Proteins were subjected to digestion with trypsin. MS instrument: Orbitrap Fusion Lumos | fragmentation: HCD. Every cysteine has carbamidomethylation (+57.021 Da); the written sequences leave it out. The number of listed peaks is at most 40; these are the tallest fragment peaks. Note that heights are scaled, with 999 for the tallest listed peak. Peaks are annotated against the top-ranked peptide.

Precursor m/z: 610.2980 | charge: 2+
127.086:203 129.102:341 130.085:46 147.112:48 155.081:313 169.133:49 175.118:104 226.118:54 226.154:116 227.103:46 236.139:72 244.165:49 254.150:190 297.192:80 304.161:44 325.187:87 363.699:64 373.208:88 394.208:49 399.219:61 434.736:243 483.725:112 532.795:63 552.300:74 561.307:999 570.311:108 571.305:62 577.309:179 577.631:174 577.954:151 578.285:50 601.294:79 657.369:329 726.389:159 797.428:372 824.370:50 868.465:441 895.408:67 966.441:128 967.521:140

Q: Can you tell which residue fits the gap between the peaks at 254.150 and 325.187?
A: The gap comes to 71.037. The residue that fits is alanine (A), residue mass 71.037.

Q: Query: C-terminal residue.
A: Arginine, R.

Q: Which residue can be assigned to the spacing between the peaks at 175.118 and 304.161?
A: Subtraction gives 129.043, which matches the residue mass of glutamate (E) (129.043).

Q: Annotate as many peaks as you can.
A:
175.118	y1 +R
304.161	y2 +E
657.369	y5 +PQK
824.370	y6 +S[+79.9663]
895.408	y7 +A
966.441	y8 +A
483.725	y8++
155.081	b2 +GP
254.150	b3 +V
325.187	b4 +A
726.389	y6-H3PO4
363.699	y6-H3PO4++
797.428	y7-H3PO4
399.219	y7-H3PO4++
868.465	y8-H3PO4
434.736	y8-H3PO4++
967.521	y9-H3PO4
532.795	y10-H3PO4++
236.139	b3-H2O
127.086	a2
226.154	a3
297.192	a4
561.307	p-H3PO4++
601.294	p-H2O++
226.118	internal-PQ

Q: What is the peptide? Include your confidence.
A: GPVAAS[+79.9663]PQKER (confidence 99%)

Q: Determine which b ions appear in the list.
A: b2, b3 and b4.

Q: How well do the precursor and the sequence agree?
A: Calculated m/z 610.2952 implies an error of +4.6 ppm.

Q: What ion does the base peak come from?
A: It is p-H3PO4++ at m/z 561.307: the whole peptide after loss of phosphoric acid.

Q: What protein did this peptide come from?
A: A-kinase anchor protein 5 (Akap5, D3YVF0), residues 17 to 27.